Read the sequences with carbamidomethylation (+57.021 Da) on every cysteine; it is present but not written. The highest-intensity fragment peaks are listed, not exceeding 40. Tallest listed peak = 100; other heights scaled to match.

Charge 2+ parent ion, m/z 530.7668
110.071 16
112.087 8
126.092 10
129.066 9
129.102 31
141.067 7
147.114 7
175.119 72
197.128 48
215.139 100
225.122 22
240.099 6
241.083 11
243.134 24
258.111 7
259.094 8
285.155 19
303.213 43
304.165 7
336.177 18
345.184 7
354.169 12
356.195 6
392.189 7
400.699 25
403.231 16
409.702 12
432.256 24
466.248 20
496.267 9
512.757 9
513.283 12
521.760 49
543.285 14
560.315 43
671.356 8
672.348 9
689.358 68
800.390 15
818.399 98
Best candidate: ELEEQEKR, secure
Elemental formula: C43H73N13O18; Calculated mass: 1059.5197 Da; Bonds covered: 7 of 7; Protein match: Ubiquitin carboxyl-terminal hydrolase 47 (Usp47, Q8BY87); Species: Mus musculus; Precursor neutral mass: 1059.519 Da; Order not fixed by the main ion series: none
Fragment annotation:
110.071 16 ?
112.087 8 immonium R-17
126.092 10 ?
129.066 9 ?
129.102 31 ?
141.067 7 ?
147.114 7 ?
175.119 72 y1
197.128 48 ?
215.139 100 a2
225.122 22 b2-18
240.099 6 ?
241.083 11 EE-18 internal
243.134 24 b2
258.111 7 ?
259.094 8 EE internal
285.155 19 ?
303.213 43 y2
304.165 7 ?
336.177 18 y5-18^2+
345.184 7 y5^2+
354.169 12 b3-18
356.195 6 ?
392.189 7 ?
400.699 25 y6-18^2+
403.231 16 ?
409.702 12 y6^2+
432.256 24 y3
466.248 20 y7^2+
496.267 9 ?
512.757 9 ?
513.283 12 ?
521.760 49 prec-18^2+
543.285 14 y4-17
560.315 43 y4
671.356 8 ?
672.348 9 ?
689.358 68 y5
800.390 15 y6-18
818.399 98 y6

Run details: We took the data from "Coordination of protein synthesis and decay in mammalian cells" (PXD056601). The sample is from Mus musculus. The proteins underwent trypsin digestion. Fragmentation by HCD; spectra measured on Orbitrap Exploris 480.